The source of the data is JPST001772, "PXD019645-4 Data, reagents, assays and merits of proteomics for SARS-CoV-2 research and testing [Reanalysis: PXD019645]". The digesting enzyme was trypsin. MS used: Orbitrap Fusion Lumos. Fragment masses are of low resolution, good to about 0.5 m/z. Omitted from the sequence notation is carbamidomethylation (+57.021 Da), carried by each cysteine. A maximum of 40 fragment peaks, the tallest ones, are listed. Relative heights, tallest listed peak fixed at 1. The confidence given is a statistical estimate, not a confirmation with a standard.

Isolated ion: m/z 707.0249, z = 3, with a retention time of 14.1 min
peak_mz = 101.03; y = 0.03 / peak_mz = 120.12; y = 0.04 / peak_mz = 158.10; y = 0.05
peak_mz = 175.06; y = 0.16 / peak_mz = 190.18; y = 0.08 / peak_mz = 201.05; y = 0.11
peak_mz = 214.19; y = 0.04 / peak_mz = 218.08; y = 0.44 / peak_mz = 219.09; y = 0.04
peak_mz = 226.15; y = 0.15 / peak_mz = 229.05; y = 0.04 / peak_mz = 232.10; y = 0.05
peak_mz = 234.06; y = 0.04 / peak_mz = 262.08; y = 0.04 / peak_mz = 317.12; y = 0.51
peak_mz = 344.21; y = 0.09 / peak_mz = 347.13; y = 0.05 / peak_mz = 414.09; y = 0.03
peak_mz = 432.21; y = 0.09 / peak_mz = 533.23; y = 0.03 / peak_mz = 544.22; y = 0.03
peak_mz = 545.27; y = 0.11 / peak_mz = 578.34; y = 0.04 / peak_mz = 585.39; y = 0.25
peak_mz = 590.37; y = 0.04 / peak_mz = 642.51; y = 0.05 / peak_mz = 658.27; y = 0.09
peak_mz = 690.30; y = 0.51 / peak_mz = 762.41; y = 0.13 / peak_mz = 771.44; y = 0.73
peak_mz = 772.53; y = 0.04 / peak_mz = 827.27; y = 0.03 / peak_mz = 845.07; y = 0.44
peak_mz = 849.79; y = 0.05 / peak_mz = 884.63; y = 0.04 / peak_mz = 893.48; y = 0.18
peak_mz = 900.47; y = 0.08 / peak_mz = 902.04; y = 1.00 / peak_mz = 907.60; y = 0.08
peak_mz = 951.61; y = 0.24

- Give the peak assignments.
  175.06: y1, 432.21: y4, 545.27: y5, 658.27: y6, 771.44: y7, 900.47: y8, 585.39: y10²⁺, 845.07: y15²⁺, 951.61: y17²⁺, 218.08: b2, 578.34: b5, 158.10: y1-NH3, 229.05: y2-NH3, 762.41: y14-H2O²⁺, 201.05: b2-NH3, 690.30: b6-NH3, 190.18: a2, 317.12: y3 or b3, 902.04: y16²⁺ or b16²⁺, 120.12: imm(F), 772.53: y7 13C

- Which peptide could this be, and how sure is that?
  #1 GCVNFEGADRIELLIDAAR: 99%

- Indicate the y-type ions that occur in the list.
  y1, y4, y5, y6, y7, y8, y10, y15 and y17.

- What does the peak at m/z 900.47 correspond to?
  It is y8 at m/z 900.47: the last 8 residues (ELLIDAAR), charge 1+.